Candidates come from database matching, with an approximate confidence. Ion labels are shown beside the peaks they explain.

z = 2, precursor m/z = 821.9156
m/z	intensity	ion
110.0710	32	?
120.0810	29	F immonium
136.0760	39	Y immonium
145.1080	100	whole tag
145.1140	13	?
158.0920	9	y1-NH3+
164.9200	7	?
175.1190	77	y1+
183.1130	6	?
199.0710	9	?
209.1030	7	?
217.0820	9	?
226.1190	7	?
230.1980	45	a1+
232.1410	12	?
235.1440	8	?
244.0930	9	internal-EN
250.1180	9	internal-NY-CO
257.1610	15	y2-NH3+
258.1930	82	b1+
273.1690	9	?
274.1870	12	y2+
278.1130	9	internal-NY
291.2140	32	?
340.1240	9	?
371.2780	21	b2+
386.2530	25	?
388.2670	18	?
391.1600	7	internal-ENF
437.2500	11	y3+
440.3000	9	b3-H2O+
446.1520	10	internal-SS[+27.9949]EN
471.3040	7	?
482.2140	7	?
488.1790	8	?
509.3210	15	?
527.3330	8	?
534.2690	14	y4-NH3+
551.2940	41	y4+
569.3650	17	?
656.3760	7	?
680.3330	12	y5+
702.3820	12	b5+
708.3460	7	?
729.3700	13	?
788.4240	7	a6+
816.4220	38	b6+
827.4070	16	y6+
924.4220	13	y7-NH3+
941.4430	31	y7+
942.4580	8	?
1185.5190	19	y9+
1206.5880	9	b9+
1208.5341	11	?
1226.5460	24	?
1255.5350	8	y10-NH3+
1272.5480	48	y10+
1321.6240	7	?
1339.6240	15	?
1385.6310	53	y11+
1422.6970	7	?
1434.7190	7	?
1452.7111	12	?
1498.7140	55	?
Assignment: [+144.1021]-LISS[+27.9949]ENFENYVR (0.75); or anything else (0.25)

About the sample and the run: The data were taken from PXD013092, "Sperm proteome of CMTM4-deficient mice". Derived from Mus musculus. The protease here was trypsin. Instrument used: Q Exactive.